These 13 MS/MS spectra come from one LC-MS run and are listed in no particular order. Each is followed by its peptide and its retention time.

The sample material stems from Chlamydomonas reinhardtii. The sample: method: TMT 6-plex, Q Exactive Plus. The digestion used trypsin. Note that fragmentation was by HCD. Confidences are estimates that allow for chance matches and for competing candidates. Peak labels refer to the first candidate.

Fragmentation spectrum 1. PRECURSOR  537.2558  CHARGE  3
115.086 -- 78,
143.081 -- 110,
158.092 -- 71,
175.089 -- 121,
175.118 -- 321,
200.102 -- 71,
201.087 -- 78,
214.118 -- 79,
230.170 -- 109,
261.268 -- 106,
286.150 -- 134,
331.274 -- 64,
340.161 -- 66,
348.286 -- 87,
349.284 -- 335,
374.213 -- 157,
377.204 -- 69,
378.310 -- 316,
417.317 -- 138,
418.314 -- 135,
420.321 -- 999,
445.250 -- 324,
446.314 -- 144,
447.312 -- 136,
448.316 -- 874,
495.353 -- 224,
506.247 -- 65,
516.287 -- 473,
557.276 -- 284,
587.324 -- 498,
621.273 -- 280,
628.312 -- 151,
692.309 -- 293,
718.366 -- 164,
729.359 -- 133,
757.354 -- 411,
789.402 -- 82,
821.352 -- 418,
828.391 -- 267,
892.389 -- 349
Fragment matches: [(175.118, "y1"), (374.213, "y3"), (445.250, "y4"), (516.287, "y5"), (587.324, "y6"), (718.366, "y7"), (789.402, "y8"), (377.204, "b1"), (506.247, "b2"), (621.273, "b3"), (692.309, "b4"), (821.352, "b5"), (892.389, "b6"), (158.092, "y1-NH3"), (286.150, "y2-NH3"), (557.276, "b3-CH4SO"), (628.312, "b4-CH4SO"), (757.354, "b5-CH4SO"), (828.391, "b6-CH4SO"), (115.086, "internal AA-CO"), (143.081, "internal AA"), (200.102, "internal AQ"), (201.087, "internal AE"), (214.118, "internal AAA"), (230.170, "intact tag")]
Suggested sequence: (tmt)-M(ox)EDAEAMAAAAQR
Probability: 99%
Recorded at 202.6 min

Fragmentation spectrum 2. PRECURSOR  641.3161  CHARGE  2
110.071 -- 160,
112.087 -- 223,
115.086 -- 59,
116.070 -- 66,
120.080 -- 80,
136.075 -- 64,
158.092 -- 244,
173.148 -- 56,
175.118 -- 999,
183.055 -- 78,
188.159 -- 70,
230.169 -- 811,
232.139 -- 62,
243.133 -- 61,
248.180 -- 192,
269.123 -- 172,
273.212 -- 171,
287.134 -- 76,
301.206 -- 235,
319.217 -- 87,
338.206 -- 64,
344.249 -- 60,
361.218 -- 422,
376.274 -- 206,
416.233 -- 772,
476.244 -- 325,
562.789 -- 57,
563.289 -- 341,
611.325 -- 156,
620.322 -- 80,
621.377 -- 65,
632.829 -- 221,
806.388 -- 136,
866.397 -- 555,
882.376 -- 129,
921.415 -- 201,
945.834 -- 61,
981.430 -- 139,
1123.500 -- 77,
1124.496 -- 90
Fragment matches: [(175.118, "y1"), (361.218, "y3"), (476.244, "y4"), (866.397, "y8"), (981.430, "y9"), (301.206, "b1"), (416.233, "b2"), (620.322, "b4"), (806.388, "b6"), (921.415, "b7"), (158.092, "y1-NH3"), (287.134, "y5-H2O²⁺"), (273.212, "a1"), (112.087, "imm. R-NH3"), (120.080, "imm. F"), (230.169, "intact tag")]
Suggested sequence: (tmt)-ADGFADDSVR
Probability: 99%
Recorded at 181.9 min

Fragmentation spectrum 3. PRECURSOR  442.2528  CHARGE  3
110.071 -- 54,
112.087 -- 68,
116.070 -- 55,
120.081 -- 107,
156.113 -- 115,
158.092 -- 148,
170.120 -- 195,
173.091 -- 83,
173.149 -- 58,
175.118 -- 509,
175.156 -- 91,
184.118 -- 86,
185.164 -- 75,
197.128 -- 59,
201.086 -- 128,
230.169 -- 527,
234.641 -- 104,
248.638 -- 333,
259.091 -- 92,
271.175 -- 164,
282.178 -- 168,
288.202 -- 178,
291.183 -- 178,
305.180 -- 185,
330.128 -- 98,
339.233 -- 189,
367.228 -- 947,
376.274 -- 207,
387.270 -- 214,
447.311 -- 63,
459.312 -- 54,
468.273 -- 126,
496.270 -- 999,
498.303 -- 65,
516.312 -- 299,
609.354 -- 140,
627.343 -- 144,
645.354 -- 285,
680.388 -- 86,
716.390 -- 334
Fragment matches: [(175.118, "y1"), (288.202, "y2"), (387.270, "y3"), (516.312, "y4"), (645.354, "y5"), (716.390, "y6"), (367.228, "b1"), (184.118, "b1²⁺"), (496.270, "b2"), (248.638, "b2²⁺"), (609.354, "b3"), (305.180, "b3²⁺"), (680.388, "b4"), (158.092, "y1-NH3"), (271.175, "y2-NH3"), (498.303, "y4-H2O"), (627.343, "y5-H2O"), (339.233, "a1"), (468.273, "a2"), (173.091, "internal AE-CO"), (201.086, "internal AE"), (259.091, "internal EE"), (330.128, "internal AEE"), (110.071, "imm. H"), (112.087, "imm. R-NH3"), (230.169, "intact tag")]
Suggested sequence: (tmt)-HELAEEVIR
Probability: 99%
Recorded at 190.8 min

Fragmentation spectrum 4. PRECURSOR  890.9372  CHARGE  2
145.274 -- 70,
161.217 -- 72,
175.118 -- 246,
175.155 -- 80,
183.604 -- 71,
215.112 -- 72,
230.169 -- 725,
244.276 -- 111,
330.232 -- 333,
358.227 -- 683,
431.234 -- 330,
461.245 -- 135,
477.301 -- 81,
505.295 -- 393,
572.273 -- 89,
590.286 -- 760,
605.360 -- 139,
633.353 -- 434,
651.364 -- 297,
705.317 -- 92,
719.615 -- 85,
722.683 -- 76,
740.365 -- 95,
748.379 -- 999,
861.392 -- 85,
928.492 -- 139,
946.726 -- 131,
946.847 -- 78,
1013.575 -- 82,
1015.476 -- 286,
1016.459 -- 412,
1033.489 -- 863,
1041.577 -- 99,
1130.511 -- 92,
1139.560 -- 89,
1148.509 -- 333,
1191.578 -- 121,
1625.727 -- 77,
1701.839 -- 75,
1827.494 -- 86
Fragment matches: [(175.118, "y1"), (461.245, "y5"), (590.286, "y6"), (705.317, "y7"), (1033.489, "y10"), (1148.509, "y11"), (358.227, "b1"), (505.295, "b2"), (633.353, "b3"), (748.379, "b4"), (1191.578, "b8"), (215.112, "y2-NH3"), (572.273, "y6-H2O"), (1015.476, "y10-H2O"), (1016.459, "y10-NH3"), (1130.511, "y11-H2O"), (330.232, "a1"), (477.301, "a2"), (605.360, "a3"), (230.169, "intact tag")]
Suggested sequence: (tmt)-QFQDQSLDEASAGR
Probability: 99%
Recorded at 201.5 min

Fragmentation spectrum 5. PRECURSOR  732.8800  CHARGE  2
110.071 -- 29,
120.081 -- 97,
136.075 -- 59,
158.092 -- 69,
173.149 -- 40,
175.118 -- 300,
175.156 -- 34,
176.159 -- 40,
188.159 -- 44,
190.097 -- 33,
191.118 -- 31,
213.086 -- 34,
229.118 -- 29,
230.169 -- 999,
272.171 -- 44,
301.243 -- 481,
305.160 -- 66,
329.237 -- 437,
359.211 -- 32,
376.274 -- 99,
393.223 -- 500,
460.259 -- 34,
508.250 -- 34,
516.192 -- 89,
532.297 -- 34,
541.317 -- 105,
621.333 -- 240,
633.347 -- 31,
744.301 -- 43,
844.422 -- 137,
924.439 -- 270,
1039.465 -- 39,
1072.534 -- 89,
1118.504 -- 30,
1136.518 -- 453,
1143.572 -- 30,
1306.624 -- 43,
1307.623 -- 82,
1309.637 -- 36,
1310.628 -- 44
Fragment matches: [(175.118, "y1"), (393.223, "y3"), (508.250, "y4"), (621.333, "y5"), (924.439, "y8"), (1039.465, "y9"), (1136.518, "y10"), (329.237, "b1"), (541.317, "b3"), (844.422, "b6"), (1072.534, "b8"), (1143.572, "b9"), (158.092, "y1-NH3"), (305.160, "y2-NH3"), (1118.504, "y10-H2O"), (301.243, "a1"), (213.086, "internal PD"), (229.118, "internal DI"), (516.192, "internal PDSTD"), (120.081, "imm. F"), (230.169, "intact tag")]
Suggested sequence: (tmt)-VPDSTDIDAFR
Probability: 99%
Recorded at 230.0 min

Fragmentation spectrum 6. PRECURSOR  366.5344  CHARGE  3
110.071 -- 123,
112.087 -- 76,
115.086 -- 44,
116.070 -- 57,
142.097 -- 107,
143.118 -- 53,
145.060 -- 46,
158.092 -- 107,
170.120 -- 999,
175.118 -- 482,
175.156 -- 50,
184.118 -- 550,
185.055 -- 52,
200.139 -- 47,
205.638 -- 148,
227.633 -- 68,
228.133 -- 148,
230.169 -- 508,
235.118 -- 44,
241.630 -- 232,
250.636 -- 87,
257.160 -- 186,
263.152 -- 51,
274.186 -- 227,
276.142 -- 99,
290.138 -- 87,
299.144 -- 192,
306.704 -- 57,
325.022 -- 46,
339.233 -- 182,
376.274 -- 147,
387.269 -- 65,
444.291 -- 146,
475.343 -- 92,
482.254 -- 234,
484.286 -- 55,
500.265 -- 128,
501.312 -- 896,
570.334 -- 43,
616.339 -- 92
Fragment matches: [(175.118, "y1"), (274.186, "y2"), (387.269, "y3"), (444.291, "y4"), (501.312, "y5"), (616.339, "y6"), (184.118, "b1²⁺"), (482.254, "b2"), (241.630, "b2²⁺"), (299.144, "b3²⁺"), (158.092, "y1-NH3"), (257.160, "y2-NH3"), (484.286, "y5-NH3"), (290.138, "b3-H2O²⁺"), (339.233, "a1"), (228.133, "internal GGI"), (110.071, "imm. H"), (112.087, "imm. R-NH3"), (230.169, "intact tag")]
Suggested sequence: (tmt)-HDDGGIVR
Probability: 99%
Recorded at 94.8 min

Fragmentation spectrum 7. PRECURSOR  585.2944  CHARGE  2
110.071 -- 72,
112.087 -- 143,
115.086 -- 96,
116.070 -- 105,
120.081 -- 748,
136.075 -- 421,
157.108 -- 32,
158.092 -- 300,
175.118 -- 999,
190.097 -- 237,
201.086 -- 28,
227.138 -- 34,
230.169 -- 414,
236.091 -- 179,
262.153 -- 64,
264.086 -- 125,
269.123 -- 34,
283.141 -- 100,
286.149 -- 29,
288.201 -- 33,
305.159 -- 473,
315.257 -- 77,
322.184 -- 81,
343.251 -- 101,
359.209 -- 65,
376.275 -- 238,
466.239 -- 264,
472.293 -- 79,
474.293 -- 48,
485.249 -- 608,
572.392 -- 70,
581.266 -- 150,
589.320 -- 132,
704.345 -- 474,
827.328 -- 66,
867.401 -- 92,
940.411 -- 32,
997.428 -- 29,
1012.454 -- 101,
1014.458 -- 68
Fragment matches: [(175.118, "y1"), (466.239, "y3"), (581.266, "y4"), (827.328, "y6"), (343.251, "b1"), (474.293, "b2"), (589.320, "b3"), (704.345, "b4"), (867.401, "b5"), (157.108, "y1-H2O"), (158.092, "y1-NH3"), (286.149, "y2-NH3"), (315.257, "a1"), (112.087, "imm. R-NH3"), (136.075, "imm. Y"), (230.169, "intact tag")]
Suggested sequence: (tmt)-IMDDYQR
Probability: 99%
Recorded at 196.5 min

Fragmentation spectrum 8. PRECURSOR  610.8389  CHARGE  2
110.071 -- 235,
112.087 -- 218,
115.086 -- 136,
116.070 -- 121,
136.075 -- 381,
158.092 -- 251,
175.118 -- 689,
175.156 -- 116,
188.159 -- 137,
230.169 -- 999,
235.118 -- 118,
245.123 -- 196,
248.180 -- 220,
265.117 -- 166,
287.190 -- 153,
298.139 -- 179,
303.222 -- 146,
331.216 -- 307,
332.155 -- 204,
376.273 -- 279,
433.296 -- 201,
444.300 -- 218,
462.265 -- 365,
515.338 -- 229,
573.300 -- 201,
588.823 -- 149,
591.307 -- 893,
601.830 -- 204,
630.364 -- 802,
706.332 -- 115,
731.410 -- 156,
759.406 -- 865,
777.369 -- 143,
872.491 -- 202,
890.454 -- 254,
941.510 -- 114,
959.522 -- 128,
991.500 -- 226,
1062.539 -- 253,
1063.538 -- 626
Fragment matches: [(175.118, "y1"), (462.265, "y4"), (591.307, "y5"), (706.332, "y6"), (777.369, "y7"), (890.454, "y8"), (331.216, "b1"), (444.300, "b2"), (515.338, "b3"), (630.364, "b4"), (759.406, "b5"), (872.491, "b6"), (959.522, "b7"), (158.092, "y1-NH3"), (245.123, "y2-NH3"), (332.155, "y3-NH3"), (573.300, "y5-H2O"), (941.510, "b7-H2O"), (303.222, "a1"), (731.410, "a5"), (601.830, "precursor-H2O²⁺"), (112.087, "imm. R-NH3"), (230.169, "intact tag")]
Suggested sequence: (tmt)-TLADELSSR
Probability: 99%
Recorded at 223.5 min

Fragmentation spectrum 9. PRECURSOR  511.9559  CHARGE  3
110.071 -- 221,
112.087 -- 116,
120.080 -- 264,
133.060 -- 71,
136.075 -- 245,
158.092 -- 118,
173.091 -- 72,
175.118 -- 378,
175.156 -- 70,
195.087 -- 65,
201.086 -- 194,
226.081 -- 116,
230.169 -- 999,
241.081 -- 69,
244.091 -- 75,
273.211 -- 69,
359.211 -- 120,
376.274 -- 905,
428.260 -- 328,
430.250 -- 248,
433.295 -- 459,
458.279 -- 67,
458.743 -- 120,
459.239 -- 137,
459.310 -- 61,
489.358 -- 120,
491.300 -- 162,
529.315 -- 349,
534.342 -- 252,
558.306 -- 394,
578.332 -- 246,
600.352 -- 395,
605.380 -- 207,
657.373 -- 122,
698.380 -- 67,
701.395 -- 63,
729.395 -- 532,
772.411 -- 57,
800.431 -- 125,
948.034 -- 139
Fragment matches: [(376.274, "y1"), (433.295, "y2"), (534.342, "y3"), (605.380, "y4"), (430.250, "b2"), (529.315, "b3"), (600.352, "b4"), (729.395, "b5"), (800.431, "b6"), (458.743, "y7-H2O²⁺"), (459.239, "y7-NH3²⁺"), (273.211, "a1"), (701.395, "a5"), (173.091, "internal AT"), (201.086, "internal AE"), (230.169, "intact tag")]
Suggested sequence: (tmt)-AEVAEAEATGK(tmt)
Probability: 99%
Recorded at 201.8 min

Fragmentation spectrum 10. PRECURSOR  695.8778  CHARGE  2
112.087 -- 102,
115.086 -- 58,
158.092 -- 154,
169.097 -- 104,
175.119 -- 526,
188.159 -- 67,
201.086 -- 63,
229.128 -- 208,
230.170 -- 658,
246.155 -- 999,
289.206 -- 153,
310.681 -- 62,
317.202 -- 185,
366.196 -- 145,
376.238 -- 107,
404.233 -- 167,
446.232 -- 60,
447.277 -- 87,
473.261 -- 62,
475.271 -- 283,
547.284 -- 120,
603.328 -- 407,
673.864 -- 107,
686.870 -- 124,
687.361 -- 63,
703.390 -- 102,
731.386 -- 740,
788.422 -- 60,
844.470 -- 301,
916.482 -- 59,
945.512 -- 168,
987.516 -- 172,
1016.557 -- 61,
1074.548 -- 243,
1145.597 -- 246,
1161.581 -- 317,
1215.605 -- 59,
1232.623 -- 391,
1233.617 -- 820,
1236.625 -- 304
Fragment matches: [(175.119, "y1"), (246.155, "y2"), (446.232, "y4"), (547.284, "y5"), (788.422, "y7"), (916.482, "y8"), (987.516, "y9"), (1074.548, "y10"), (317.202, "b1"), (404.233, "b2"), (475.271, "b3"), (603.328, "b4"), (731.386, "b5"), (844.470, "b6"), (945.512, "b7"), (1016.557, "b8"), (1145.597, "b9"), (158.092, "y1-NH3"), (229.128, "y2-NH3"), (289.206, "a1"), (376.238, "a2"), (447.277, "a3"), (703.390, "a5"), (686.870, "precursor-H2O²⁺"), (687.361, "precursor-NH3²⁺"), (201.086, "internal AE"), (112.087, "imm. R-NH3"), (230.170, "intact tag")]
Suggested sequence: (tmt)-SSAQQITAEAR
Probability: 99%
Recorded at 157.2 min

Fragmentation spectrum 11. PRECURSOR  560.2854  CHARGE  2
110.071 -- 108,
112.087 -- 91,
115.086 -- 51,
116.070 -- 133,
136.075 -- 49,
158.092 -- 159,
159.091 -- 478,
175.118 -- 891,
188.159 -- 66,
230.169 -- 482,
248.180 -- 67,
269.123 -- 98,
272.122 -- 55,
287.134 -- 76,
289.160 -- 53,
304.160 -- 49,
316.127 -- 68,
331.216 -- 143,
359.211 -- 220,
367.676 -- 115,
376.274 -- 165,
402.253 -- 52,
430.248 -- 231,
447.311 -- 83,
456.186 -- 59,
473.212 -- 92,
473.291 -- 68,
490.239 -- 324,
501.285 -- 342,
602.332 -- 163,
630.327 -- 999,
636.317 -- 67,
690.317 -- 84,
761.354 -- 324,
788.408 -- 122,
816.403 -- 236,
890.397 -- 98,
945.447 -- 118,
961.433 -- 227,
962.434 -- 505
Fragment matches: [(175.118, "y1"), (304.160, "y2"), (490.239, "y3"), (690.317, "y5"), (761.354, "y6"), (359.211, "b1"), (430.248, "b2"), (501.285, "b3"), (630.327, "b4"), (816.403, "b5"), (945.447, "b6"), (158.092, "y1-NH3"), (287.134, "y2-NH3"), (473.212, "y3-NH3"), (331.216, "a1"), (402.253, "a2"), (473.291, "a3"), (602.332, "a4"), (788.408, "a5"), (272.122, "internal AAE"), (316.127, "internal EW"), (112.087, "imm. R-NH3"), (159.091, "imm. W"), (230.169, "intact tag")]
Suggested sequence: (tmt)-EAAEWER
Probability: 99%
Recorded at 168.8 min

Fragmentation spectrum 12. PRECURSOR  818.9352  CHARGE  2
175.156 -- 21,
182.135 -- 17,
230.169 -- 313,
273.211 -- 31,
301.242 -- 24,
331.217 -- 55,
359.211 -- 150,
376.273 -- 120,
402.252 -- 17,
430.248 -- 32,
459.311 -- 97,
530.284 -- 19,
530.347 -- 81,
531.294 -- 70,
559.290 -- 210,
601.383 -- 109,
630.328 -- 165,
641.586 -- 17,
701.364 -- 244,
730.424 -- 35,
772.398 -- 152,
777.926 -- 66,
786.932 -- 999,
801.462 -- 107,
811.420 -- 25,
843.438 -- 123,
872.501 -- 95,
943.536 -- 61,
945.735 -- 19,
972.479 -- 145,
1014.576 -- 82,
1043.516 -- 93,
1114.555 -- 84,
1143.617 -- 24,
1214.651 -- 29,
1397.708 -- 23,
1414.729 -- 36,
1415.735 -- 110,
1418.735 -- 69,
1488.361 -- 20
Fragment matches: [(376.273, "y1"), (359.211, "b1"), (430.248, "b2"), (559.290, "b3"), (630.328, "b4"), (701.364, "b5"), (772.398, "b6"), (843.438, "b7"), (972.479, "b8"), (1043.516, "b9"), (1114.555, "b10"), (459.311, "y2-CH4SO"), (530.347, "y3-CH4SO"), (601.383, "y4-CH4SO"), (730.424, "y5-CH4SO"), (801.462, "y6-CH4SO"), (872.501, "y7-CH4SO"), (943.536, "y8-CH4SO"), (1014.576, "y9-CH4SO"), (1143.617, "y10-CH4SO"), (1214.651, "y11-CH4SO"), (331.217, "a1"), (402.252, "a2"), (531.294, "a3"), (786.932, "precursor-CH4SO²⁺"), (230.169, "intact tag")]
Suggested sequence: (tmt)-EAEAAAAEAAM(ox)K(tmt)
Probability: 99%
Recorded at 210.2 min

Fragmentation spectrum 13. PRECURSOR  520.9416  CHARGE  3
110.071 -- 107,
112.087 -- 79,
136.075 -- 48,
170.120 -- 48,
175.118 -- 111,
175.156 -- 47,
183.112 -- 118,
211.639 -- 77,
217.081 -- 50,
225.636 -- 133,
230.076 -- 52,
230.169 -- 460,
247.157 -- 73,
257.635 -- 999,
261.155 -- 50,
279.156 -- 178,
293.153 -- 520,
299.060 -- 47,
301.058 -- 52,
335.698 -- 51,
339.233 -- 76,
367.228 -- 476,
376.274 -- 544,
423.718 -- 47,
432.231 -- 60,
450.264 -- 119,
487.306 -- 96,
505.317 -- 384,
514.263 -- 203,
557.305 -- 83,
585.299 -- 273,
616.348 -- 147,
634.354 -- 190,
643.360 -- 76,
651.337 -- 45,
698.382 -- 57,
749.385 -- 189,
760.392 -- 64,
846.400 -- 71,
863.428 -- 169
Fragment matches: [(376.274, "y1"), (505.317, "y2"), (634.354, "y3"), (749.385, "y4"), (863.428, "y5"), (367.228, "b1"), (514.263, "b2"), (257.635, "b2²⁺"), (585.299, "b3"), (293.153, "b3²⁺"), (698.382, "b4"), (487.306, "y2-H2O"), (616.348, "y3-H2O"), (846.400, "y5-NH3"), (450.264, "b2-CH4SO"), (339.233, "a1"), (557.305, "a3"), (230.076, "internal ND"), (110.071, "imm. H"), (230.169, "intact tag")]
Suggested sequence: (tmt)-HM(ox)ALNDEEK(tmt)
Probability: 99%
Recorded at 133.0 min